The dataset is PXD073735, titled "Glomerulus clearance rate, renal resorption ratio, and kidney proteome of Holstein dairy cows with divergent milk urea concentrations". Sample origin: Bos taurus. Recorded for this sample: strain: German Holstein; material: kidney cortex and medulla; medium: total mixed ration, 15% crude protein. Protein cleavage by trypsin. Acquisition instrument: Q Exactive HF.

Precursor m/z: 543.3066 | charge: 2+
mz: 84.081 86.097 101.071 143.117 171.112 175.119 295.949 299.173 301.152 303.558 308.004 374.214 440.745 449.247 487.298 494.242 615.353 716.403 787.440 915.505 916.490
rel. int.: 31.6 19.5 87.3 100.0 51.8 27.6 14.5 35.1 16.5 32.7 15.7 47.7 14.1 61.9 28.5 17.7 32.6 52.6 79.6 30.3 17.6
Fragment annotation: 86.10 -> immonium L/I, 101.07 -> immonium Q, 143.12 -> a_2, 171.11 -> b_2, 175.12 -> y_1, 299.17 -> b_3, 301.15 -> QAT internal, 374.21 -> y_3, 449.25 -> y_8-H2O++, 487.30 -> y_4, 615.35 -> y_5, 716.40 -> y_6, 787.44 -> y_7, 915.51 -> y_8
Proposed sequence: GLQATQLAQR
Confidence: 99%
Runners-up: none close
Calculated mass: 1084.5989 Da
Precursor mass error: -0.2 ppm
Matched intensity: 82%
Backbone bonds with an ion: 7 of 9
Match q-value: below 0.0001
Species: Bos taurus
Order not fixed by the main ion series: G1-L2, A8-Q9